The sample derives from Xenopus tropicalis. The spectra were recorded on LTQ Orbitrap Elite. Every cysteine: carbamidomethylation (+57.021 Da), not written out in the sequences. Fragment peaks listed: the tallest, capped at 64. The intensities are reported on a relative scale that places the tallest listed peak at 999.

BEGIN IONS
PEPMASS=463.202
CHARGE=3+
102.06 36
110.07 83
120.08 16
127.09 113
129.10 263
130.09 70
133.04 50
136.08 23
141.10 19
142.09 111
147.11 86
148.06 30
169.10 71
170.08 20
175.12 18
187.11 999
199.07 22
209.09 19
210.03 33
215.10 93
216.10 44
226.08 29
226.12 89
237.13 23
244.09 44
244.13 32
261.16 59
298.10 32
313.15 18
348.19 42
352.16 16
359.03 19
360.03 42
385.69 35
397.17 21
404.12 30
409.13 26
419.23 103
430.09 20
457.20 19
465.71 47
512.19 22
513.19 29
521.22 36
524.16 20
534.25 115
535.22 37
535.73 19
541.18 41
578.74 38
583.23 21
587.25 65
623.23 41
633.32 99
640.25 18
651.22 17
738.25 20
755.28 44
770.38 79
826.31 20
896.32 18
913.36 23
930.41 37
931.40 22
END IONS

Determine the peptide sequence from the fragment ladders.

Precursor m/z = 463.202, charge = 3+, neutral mass = 1386.584 Da.

The y ions, taken from the C-terminus, build up from water plus a proton (19.018):
y1 147.11: +128.09 = K
y2 261.16: +114.05 = N
y3 348.19: +87.03 = S
y4 419.23: +71.04 = A
y5 534.25: +115.02 = D
y6 633.32: +99.07 = V
y7 770.38: +137.06 = H
y8 930.41: +160.03 = C(+57.02)
From: last y ion; to: whole peptide (MH+); difference: 457.18 = a gap, left open

b ions read from the N-terminal end; the starting point is a proton (1.007):
b2 215.10: +214.09 = a gap consistent with D + V
b? 755.28: +540.18 = a gap, left open

The complement of y 930.41 lies 243.09 from b 215.10: a gap consistent with D + Q, or E + N, or G + W

From these steps alone: (214.09 Da)(243.09 Da)CHVDASNK.

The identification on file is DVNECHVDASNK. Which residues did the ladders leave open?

The gap of 214.09 is DV, calculated 214.095.
The gap of 243.09 is NE, calculated 243.086.
Total: 1386.583 Da calculated, 1386.584 Da from the precursor.

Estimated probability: 99%
Labelled peaks:
102.06  Imm-E
110.07  Imm-H
129.10  y1-H2O
130.09  y1-NH3
133.04  Imm-C(cam)
147.11  y1
187.11  a2
215.10  b2
216.10  internal NE-CO
226.08  internal NE-H2O
237.13  internal HV
244.09  internal NE
244.13  y2-NH3
261.16  y2
298.10  internal CH
348.19  y3
352.16  internal HVD
385.69  y7++
397.17  internal CHV
404.12  internal NEC
419.23  y4
457.20  prec-H2O+++
465.71  y8++
512.19  b9-NH3++
521.22  y9-H2O++
534.25  y5
541.18  internal NECH
578.74  y10-NH3++
587.25  y10++
633.32  y6
738.25  b6-NH3
755.28  b6
770.38  y7
930.41  y8
931.40  y8 iso1